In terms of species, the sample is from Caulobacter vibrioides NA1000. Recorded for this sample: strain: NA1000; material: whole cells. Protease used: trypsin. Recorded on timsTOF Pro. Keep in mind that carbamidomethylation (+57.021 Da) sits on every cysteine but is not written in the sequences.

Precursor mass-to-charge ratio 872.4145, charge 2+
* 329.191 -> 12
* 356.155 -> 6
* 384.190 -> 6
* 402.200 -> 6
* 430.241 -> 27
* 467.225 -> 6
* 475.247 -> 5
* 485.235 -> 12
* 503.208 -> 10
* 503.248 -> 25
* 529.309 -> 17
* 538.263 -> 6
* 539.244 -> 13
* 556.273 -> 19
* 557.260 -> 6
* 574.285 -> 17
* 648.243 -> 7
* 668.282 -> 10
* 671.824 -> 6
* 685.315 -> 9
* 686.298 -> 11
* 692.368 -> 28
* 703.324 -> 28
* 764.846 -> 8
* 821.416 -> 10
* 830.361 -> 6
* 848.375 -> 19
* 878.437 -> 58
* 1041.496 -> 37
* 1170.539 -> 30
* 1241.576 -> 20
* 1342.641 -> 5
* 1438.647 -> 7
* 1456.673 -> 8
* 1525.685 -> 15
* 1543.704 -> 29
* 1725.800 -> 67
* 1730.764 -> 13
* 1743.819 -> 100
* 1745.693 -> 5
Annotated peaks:
m/z 1743.819: parent+
m/z 878.437: y8+
m/z 1041.496: y9+
m/z 1170.539: y10+
m/z 1543.704: y14+
m/z 692.368: y6+
m/z 703.324: b7+
m/z 430.241: y4+
m/z 503.248: b5+
m/z 1241.576: y11+
m/z 556.273: b6-H2O+
m/z 848.375: b8-H2O+
m/z 574.285: b6+
m/z 529.309: y5+
m/z 1525.685: y14-H2O+
m/z 329.191: y3+
m/z 485.235: b5-H2O+
m/z 686.298: b7-NH3+
m/z 821.416: y7+
m/z 685.315: b7-H2O+
m/z 1456.673: y13+
m/z 1438.647: y13-H2O+
m/z 402.200: b4+
m/z 557.260: b6-NH3+
m/z 384.190: b4-H2O+
m/z 671.824: y12++
m/z 1342.641: y12+
Likeliest peptide: SISNTAEYGEYVTGPR - 99%
Formula: C75H114N20O28
Theoretical neutral mass: 1742.8111 Da
Intensity explained: 78%
Bonds covered: 12 of 15
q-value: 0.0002
Source protein: Ketol-acid reductoisomerase (NADP(+)) (ilvC, B8GXW2)
Residues: 250-265
Protein's organism: Caulobacter vibrioides
Specificity: one end was not made by the enzyme
Order not fixed by the main ion series: S1-I2, G14-R16